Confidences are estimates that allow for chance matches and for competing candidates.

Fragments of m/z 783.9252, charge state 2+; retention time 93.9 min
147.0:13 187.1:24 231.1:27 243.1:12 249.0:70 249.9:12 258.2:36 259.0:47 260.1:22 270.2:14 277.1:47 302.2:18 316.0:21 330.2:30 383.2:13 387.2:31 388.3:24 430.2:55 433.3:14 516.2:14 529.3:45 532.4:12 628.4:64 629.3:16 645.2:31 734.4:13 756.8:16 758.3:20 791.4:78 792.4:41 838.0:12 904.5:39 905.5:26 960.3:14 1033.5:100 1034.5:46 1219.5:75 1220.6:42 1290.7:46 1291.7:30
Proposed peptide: EFAGEELYVVGILK
Est. probability: 0.99
Formula: C74H115N15O22 | Bonds covered: 10 of 13 | Taxon: Filifactor alocis | Neutral mass: 1565.836 Da
Ions assigned: 147.0 (y1), 243.1 (y2-17), 249.0 (a2), 259.0 (b2-18), 260.1 (y2), 277.1 (b2), 330.2 (b3-18), 430.2 (y4), 516.2 (b5-18), 529.3 (y5), 628.4 (y6), 629.3 (y6 iso1), 645.2 (b6-18), 758.3 (b7-18), 791.4 (y7), 792.4 (y7 iso1), 904.5 (y8), 905.5 (y8 iso1), 1033.5 (y9), 1034.5 (y9 iso1), 1219.5 (y11), 1220.6 (y11 iso1), 1290.7 (y12), 1291.7 (y12 iso1)

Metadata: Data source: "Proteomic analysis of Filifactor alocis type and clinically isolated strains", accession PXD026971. The sample was prepared from Filifactor alocis. Experimental condition: material: cells; medium: fastidious anaerobe agar; time: 3 days; extract: tryptic digest (PreOmics iST). The digest was prepared with trypsin. MS/MS on Orbitrap Fusion, fragmentation by HCD. Fragment m/z values are accurate only to about 0.5.